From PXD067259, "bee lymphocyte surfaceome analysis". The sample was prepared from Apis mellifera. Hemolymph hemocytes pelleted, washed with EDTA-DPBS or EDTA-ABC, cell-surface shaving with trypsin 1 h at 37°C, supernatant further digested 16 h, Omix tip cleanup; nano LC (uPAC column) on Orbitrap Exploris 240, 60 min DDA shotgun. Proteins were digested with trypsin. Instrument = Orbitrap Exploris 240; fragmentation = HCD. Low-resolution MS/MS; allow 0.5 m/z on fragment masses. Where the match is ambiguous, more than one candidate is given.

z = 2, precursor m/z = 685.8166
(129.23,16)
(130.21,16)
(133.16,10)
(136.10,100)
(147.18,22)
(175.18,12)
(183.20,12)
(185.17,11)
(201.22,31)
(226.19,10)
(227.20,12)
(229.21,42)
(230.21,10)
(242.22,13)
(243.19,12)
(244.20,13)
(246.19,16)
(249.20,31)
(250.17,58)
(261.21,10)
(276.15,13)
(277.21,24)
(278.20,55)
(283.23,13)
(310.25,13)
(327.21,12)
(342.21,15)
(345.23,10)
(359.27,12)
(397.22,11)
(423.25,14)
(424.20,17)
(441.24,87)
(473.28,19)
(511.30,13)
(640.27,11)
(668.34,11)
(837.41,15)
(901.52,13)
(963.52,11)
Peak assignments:
147.18 y1 +K
310.25 y2 +Y
397.22 y3 +S
511.30 y4 +N
640.27 y5 +E
901.52 y7 +NM(ox)
229.21 b2 +ID
342.21 b3 +I
129.23 y1-18
201.22 a2
136.10 immonium Y
Best hit: IDIQNM(ox)ENSYK 99%
Elemental formula: C57H91N15O22S
Bond coverage: 8 of 10
Protein match: Transport and Golgi organization protein 1 isoform X1 (LOC412103, A0A7M7L661)
Residues: 419-429
Precursor neutral mass: 1369.619 Da
Order taken from the database: I1-D2, N5-M6